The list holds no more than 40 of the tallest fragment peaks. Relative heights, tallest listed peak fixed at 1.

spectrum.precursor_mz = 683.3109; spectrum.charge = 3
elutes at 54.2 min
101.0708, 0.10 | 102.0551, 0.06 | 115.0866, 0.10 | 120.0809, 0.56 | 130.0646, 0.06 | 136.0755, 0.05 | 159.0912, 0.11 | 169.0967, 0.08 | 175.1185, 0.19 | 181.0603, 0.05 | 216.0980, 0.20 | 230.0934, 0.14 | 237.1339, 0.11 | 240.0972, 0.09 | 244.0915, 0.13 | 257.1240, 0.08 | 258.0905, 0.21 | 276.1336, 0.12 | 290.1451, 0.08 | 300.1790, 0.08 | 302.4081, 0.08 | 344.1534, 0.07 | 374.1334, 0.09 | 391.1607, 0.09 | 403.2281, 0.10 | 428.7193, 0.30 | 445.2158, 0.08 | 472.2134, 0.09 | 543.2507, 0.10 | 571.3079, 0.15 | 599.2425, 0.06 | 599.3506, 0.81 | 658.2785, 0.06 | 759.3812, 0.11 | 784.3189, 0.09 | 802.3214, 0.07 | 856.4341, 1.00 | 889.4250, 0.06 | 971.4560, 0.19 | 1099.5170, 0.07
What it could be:
#1 SQQQADGSFQDPC(cam)PVLDR (99%)
Calculated mass: 2046.9065 Da
Error: +2.1 ppm
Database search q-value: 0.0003
Protein: Complement C4-A (C4A, P0C0L4)
Residues: 1109-1126
Residues the ladder does not order: S1-Q2, G7-S8, P14-V15
Ion assignments:
101.0708: Imm-Q
120.0809: Imm-F
175.1185: y1
216.0980: b2
230.0934: internal PC(cam)-CO
244.0915: internal QD
257.1240: internal QQ
258.0905: internal PC(cam)
276.1336: internal FQ
290.1451: y2
300.1790: y5++
344.1534: b3
391.1607: internal FQD
403.2281: y3
428.7193: y7++
472.2134: b4
543.2507: b5
599.3506: y5
658.2785: b6
759.3812: y6
784.3189: b8-H2O
802.3214: b8
856.4341: y7
971.4560: y8
1099.5170: y9

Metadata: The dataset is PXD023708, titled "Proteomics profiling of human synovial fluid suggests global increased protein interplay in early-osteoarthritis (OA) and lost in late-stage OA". The specimen is from Homo sapiens. Sample conditions: material: synovial fluid; clinical group: knee osteoarthritis. Proteins were digested with trypsin. Fragment spectra were generated by HCD and measured on Q Exactive HF-X.